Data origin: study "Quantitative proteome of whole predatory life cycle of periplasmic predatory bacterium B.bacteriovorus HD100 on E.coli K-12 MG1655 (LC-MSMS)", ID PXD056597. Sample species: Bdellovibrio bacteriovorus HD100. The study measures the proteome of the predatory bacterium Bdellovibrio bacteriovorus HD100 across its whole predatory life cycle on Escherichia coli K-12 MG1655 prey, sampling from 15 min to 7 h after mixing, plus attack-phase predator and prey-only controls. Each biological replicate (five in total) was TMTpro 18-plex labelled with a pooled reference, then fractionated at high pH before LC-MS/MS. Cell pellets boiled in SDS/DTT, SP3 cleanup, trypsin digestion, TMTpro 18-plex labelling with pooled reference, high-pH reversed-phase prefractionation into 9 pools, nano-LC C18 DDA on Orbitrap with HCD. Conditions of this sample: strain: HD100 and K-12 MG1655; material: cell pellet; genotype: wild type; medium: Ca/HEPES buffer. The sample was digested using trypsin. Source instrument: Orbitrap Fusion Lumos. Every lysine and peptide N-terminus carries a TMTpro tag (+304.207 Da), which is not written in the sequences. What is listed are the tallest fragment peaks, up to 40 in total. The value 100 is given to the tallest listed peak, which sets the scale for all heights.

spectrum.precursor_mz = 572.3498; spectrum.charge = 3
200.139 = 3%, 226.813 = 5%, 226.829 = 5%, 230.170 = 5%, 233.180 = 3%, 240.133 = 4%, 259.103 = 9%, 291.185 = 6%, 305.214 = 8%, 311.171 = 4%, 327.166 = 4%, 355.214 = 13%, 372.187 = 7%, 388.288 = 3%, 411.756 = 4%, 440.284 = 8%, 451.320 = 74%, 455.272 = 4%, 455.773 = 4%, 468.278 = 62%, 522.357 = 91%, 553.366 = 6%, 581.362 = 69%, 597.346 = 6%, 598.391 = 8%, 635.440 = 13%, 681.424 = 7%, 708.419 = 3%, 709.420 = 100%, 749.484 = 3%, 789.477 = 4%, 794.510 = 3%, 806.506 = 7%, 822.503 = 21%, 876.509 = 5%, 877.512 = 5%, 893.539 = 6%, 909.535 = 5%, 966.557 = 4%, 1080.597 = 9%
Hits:
1. YIQISGNLAK (0.99)
Elemental formula: C66[13C]14H133N15[15N]4O21 | Explained intensity: 86% | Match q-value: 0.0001
Fragment ions:
int SGN 259.103
whole tag 305.214
int ISGN 372.187
a1 440.284
y1 451.320
b1 468.278
y2 522.357
a2 553.366
b2 581.362
y3 635.440
a3 681.424
b3 709.420
y4 749.484
y5-NH3 789.477
a4 794.510
y5 806.506
b4 822.503
y6-NH3 876.509
y6-NH3 isotope 877.512
y6 893.539
b5 909.535
b6 966.557
b7 1080.597